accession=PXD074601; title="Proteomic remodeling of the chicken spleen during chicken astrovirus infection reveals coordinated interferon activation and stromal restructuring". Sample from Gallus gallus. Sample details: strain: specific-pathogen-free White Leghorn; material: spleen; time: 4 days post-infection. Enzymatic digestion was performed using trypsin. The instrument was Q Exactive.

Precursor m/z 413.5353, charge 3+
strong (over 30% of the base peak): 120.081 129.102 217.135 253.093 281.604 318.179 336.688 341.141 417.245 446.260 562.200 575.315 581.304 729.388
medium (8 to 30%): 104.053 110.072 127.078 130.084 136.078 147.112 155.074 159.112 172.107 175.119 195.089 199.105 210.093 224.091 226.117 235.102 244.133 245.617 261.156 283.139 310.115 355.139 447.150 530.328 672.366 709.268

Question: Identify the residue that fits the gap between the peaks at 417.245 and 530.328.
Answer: Measured gap 113.083 versus residue mass 113.084: a match to leucine or isoleucine (L/I).

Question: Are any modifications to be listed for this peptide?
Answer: No.

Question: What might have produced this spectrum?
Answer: DHGHDFLVGNK
Confidence: almost certain
Other possibilities: n/a

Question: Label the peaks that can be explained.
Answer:
y1: 147.112
y2: 261.156
y3: 318.179
y4: 417.245
y5: 530.328
b2: 253.093
b3: 310.115
b4++: 224.091
b5: 562.200
b5++: 281.604
b6: 709.268
b6++: 355.139
y1-H2O: 129.102
y1-NH3: 130.084
y2-NH3: 244.133
int. HG: 195.089
immonium H: 110.072
immonium F: 120.081

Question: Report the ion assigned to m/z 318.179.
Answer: Identity of m/z 318.179: y3 - the last 3 residues (GNK), charge 1+.

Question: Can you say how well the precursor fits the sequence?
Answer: The theoretical m/z is 413.5353, which gives an error of +0.1 ppm.

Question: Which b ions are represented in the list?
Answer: b2, b3, b4, b5 and b6.

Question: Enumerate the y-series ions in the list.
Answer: y1, y2, y3, y4 and y5.